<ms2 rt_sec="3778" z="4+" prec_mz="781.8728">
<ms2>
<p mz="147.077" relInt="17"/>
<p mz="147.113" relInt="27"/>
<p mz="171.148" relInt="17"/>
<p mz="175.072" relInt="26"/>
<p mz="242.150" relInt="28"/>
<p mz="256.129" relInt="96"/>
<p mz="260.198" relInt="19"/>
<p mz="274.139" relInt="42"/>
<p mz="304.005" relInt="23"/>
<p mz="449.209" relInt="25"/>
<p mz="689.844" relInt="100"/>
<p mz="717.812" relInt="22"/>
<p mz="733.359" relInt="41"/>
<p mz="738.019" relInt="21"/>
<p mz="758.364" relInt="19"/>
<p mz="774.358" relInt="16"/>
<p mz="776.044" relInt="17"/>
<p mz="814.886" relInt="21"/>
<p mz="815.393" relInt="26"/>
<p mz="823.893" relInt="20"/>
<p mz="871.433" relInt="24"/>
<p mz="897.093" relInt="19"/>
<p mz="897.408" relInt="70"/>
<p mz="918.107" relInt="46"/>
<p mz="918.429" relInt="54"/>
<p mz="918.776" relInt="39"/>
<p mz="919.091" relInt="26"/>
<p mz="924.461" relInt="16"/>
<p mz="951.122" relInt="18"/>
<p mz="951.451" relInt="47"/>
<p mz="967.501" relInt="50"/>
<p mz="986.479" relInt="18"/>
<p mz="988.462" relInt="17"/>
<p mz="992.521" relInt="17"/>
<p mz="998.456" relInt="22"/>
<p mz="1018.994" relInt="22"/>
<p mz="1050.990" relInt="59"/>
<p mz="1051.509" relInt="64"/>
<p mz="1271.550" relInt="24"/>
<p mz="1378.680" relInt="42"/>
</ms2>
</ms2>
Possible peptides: {"SSVVDDM[+15.9949]VHSNPVLYSPGEQPDHC[+57.0215]VVIK": "90%"}
Modifications: oxidation on M7 and carbamidomethylation on C24 | Theoretical neutral mass: 3123.4641 Da | Precursor mass error: -0.7 ppm | Cleavages seen: 10 of 27 | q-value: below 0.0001 | Species: Bos taurus | Observed mass: 3123.462 Da | Order not shown by the fragments: D5-V13, P17-Q20, P21-V26
Assignments: 147.08 a2, 147.11 y1, 175.07 b2, 256.13 b3-H2O, 260.20 y2, 274.14 b3, 689.84 y12++, 733.36 y13++, 814.89 y14++, 815.39 y14++ isotope, 871.43 y15++, 918.11 y24+++, 951.12 y25+++, 951.45 y25+++ isotope, 967.50 y8, 1378.68 y12

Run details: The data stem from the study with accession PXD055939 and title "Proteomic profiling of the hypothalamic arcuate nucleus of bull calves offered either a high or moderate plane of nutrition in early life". Species: Bos taurus. The protein sample was treated with trypsin for digestion. How were the spectra acquired? On Q Exactive HF, using HCD.